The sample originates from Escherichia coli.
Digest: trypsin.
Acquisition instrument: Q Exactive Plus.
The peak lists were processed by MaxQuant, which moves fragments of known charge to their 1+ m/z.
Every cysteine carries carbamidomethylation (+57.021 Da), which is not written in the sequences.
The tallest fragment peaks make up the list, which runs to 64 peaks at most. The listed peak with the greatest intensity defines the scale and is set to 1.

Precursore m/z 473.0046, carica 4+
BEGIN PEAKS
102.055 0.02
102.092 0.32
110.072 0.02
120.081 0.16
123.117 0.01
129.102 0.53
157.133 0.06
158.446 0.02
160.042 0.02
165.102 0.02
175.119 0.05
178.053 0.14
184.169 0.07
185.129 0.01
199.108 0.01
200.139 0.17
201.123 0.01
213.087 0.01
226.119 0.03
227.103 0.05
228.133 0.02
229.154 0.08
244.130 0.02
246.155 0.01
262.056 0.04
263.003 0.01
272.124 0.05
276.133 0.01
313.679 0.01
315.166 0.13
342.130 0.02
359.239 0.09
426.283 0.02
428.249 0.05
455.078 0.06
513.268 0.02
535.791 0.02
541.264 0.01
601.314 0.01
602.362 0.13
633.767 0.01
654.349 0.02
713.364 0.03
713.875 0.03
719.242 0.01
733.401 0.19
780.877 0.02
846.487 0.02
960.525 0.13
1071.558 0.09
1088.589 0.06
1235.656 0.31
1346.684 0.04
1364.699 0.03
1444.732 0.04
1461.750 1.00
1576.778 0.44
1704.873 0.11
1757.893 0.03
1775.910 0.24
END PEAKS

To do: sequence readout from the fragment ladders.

With m/z 473.0046 and charge 4+, the precursor has a neutral mass of 1887.989 Da.

y ladder from the C-terminus, baseline water + proton = 19.018:
y1 175.119: +156.101 = R
y2 246.155: +71.036 = A
y3 359.239: +113.084 = L/I
y5 602.362: +243.123 = a gap, perhaps D + K, or R + S
y6 733.401: +131.039 = M
y7 846.487: +113.086 = L/I
y8 960.525: +114.038 = N
y9 1088.589: +128.064 = Q
y10 1235.656: +147.067 = F
y11 1364.699: +129.043 = E
y12 1461.750: +97.051 = P
y13 1576.778: +115.028 = D
y14 1704.873: +128.095 = K
y15 1775.910: +71.037 = A
Mass difference, last y ion to MH+: 113.09 = L/I

With a proton (1.007) as the starting point, the b ladder from the N-terminus reads:
b2 185.129: +184.122 = a gap, perhaps A + L/I
b4 428.249: +243.120 = a gap, perhaps D + K, or G + W, or R + S
b6 654.349: +226.100 = a gap, perhaps E + P

Sequence with mass gaps: LAKDPEFQNLM<243.123>LAR. L = Leu or Ile.

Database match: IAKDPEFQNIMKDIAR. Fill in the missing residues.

KD accounts for the 243.123 gap (calc. 243.122).
Calculated mass 1887.988 Da; observed 1887.989 Da.

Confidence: very high, 99%
Identified fragments: 102.055 Imm-E, 120.081 Imm-F, 157.133 a2, 175.119 y1, 185.129 b2, 199.108 internal-PE-CO, 200.139 internal-AK, 213.087 internal-DP, 227.103 internal-PE, 228.133 internal-NI, 244.130 internal-KD, 246.155 y2, 276.133 internal-FQ, 315.166 internal-AKD, 342.130 internal-DPE, 359.239 y3, 428.249 b4, 535.791 y9-H2O 2+, 602.362 y5, 654.349 b6, 733.401 y6, 846.487 y7, 960.525 y8, 1071.558 y9-NH3, 1088.589 y9, 1235.656 y10, 1346.684 y11-H2O, 1364.699 y11, 1444.732 y12-NH3, 1461.750 y12, 1576.778 y13, 1704.873 y14, 1757.893 y15-H2O, 1775.910 y15